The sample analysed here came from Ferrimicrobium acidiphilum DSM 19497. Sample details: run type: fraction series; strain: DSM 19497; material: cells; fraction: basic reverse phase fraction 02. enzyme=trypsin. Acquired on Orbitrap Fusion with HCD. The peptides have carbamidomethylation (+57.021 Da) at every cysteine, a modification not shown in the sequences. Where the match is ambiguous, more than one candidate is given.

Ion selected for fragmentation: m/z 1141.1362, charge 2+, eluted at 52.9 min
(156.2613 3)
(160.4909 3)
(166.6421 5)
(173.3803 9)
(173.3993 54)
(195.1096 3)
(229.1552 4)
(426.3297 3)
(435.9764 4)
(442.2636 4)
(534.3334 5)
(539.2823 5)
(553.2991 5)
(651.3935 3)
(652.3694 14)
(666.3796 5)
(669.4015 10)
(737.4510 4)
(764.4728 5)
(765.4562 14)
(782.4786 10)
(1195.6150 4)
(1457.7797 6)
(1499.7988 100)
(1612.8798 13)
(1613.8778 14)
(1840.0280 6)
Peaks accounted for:
| m/z | ion |
|---|---|
| 1499.80 | y15 |
| 1612.88 | y16 +I |
| 1840.03 | y18 +NL |
| 442.26 | b5 |
| 669.40 | b7 +NL |
| 782.48 | b8 +I |
| 539.28 | b6-17 |
| 651.39 | b7-18 |
| 652.37 | b7-17 |
| 764.47 | b8-18 |
| 765.46 | b8-17 |
| 1613.88 | y16 iso1 |
Suggested sequence: GTALVNLIPLQ(deam)DGESIAAVLGTK - 45%
Observed mass: 2280.258 Da